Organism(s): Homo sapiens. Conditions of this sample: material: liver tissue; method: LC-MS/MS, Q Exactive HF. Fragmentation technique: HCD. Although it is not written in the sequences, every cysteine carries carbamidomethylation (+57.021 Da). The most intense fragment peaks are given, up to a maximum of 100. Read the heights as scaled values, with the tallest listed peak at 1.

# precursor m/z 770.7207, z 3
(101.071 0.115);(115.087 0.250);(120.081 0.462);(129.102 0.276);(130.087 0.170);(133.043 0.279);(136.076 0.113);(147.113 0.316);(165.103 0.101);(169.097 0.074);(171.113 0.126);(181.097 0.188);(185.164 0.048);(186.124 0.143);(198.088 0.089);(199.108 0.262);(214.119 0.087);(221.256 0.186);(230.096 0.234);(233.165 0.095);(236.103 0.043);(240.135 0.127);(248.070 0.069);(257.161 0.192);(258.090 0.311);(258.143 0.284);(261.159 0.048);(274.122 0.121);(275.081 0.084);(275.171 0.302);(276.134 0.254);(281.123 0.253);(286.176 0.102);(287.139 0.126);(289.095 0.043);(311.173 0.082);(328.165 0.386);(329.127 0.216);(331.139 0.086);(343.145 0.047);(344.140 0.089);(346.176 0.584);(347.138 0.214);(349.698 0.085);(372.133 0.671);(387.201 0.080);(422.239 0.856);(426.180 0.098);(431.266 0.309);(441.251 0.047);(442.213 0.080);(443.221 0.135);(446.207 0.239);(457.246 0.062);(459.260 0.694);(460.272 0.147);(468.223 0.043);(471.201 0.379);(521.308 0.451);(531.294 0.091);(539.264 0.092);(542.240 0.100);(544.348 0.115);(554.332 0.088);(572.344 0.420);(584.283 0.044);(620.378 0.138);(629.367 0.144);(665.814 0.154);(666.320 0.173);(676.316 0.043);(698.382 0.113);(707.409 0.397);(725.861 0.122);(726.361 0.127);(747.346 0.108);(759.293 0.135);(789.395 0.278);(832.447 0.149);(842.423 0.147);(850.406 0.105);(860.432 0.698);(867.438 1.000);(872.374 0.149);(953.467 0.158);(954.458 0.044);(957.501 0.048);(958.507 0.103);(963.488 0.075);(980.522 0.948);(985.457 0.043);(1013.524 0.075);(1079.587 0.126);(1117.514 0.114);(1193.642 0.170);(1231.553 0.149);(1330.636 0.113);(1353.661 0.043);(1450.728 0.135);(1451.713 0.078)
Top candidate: PTFILGCAPCNVICSVVFQK (confidence 99%)
Modified residues: only the fixed ones
Formula: C103H164N26O28S3
Backbone bonds with an ion: 18 of 19
Protein's organism: Homo sapiens
Observed mass: 2309.140 Da
Stretches of unproven order: P1-T2
Peak identities: Q immonium = 101.071; F immonium = 120.081; y(1)-18 = 129.102; y(1)-17 = 130.087; C(cam) immonium = 133.043; y(1) = 147.113; int. AP = 169.097; a(2) = 171.113; b(2)-18 = 181.097; int. NV-28 = 186.124; b(2) = 199.108; int. NV = 214.119; int. PC-28 = 230.096; int. CS = 248.070; y(2)-18 = 257.161; int. PC = 258.090; y(2)-17 = 258.143; y(4)^2 = 261.159; int. IC = 274.122; int. CN = 275.081; y(2) = 275.171; int. FQ = 276.134; int. SVV = 286.176; int. GCA = 289.095; b(3)-18 = 328.165; int. CAP = 329.127; b(3) = 346.176; int. CSV = 347.138; int. PCN = 372.133; y(3) = 422.239; a(4) = 431.266; b(4)-18 = 441.251; int. CSVV = 446.207; b(4) = 459.260; int. PCNV = 471.201; y(4) = 521.308; y(9)-18^2 = 531.294; a(5) = 544.348; b(5)-18 = 554.332; b(5) = 572.344; int. PCNVI = 584.283; y(5) = 620.378; b(6) = 629.367; y(6) = 707.409; y(12)^2 = 725.861; y(12)^2 isotope = 726.361; b(7) = 789.395; b(8)-18 = 842.423; y(7)-17 = 850.406; b(8) = 860.432; y(7) = 867.438; y(8)-17 = 963.488; y(8) = 980.522; y(9) = 1079.587; b(10) = 1117.514; y(10) = 1193.642; b(11) = 1231.553; b(12) = 1330.636; y(11) = 1353.661; y(12) = 1450.728